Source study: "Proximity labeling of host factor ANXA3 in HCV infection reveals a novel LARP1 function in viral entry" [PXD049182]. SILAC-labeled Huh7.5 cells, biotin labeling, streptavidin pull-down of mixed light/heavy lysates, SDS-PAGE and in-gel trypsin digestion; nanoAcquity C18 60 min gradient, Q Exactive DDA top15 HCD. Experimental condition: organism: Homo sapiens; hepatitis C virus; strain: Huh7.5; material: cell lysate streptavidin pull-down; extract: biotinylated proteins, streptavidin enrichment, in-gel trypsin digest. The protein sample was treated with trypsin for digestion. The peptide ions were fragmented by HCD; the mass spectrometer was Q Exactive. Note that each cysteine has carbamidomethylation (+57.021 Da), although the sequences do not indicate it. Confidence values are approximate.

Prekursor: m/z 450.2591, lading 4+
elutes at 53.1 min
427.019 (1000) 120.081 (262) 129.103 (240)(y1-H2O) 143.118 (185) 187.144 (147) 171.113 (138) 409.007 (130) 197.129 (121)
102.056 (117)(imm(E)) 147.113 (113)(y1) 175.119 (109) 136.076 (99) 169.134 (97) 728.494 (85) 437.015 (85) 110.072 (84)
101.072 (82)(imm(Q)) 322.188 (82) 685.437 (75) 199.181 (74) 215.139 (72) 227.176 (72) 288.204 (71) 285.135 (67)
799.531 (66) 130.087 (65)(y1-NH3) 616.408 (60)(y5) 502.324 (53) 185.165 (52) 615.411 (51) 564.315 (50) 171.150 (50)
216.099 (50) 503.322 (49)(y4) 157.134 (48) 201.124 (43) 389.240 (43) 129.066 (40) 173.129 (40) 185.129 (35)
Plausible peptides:
1. M(ox)KGPEPVVSQIIDKLK (0.60)
2. none of these (0.40)